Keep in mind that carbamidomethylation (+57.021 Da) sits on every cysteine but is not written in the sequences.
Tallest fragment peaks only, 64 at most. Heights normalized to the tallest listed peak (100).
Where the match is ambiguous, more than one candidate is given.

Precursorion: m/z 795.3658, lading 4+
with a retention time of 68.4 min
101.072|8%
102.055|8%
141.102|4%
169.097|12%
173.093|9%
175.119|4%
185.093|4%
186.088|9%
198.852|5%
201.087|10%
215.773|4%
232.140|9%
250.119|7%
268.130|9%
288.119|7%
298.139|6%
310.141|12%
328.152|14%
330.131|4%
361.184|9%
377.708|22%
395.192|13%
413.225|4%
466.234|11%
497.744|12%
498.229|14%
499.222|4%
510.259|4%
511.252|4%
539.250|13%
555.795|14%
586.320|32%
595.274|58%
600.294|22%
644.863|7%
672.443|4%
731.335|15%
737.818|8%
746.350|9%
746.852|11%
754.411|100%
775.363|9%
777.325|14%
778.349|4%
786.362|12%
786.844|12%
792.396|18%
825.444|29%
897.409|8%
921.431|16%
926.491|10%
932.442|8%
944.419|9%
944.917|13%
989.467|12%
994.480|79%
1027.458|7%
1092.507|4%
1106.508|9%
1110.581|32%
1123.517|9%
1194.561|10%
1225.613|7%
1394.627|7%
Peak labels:
immonium Q 101.072
immonium E 102.055
int(TAD) 288.119
b3-H2O 310.141
b3 328.152
y8 2+ 377.708
y9 2+ 413.225
a5 511.252
b5 539.250
y12 2+ 555.795
y6 586.320
y8 754.411
b8-NH3 775.363
b8 792.396
y9 825.444
b9 921.431
y10 926.491
y24-NH3 2+ 1092.507
b11 1106.508
y12 1110.581
y13 1225.613
Sequences that fit: {"PTEPNGPVEGQGDGSSGSQTADPSTAPAPAAAEK": 0.90}
Formula: C130H204N38O55
Share of listed intensity explained: 43%
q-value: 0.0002

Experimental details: Conditions of this sample: organism: Gallus gallus; fraction: high-pH fraction 7. Digestion enzyme: trypsin. Instrument: Q Exactive; fragmentation: HCD.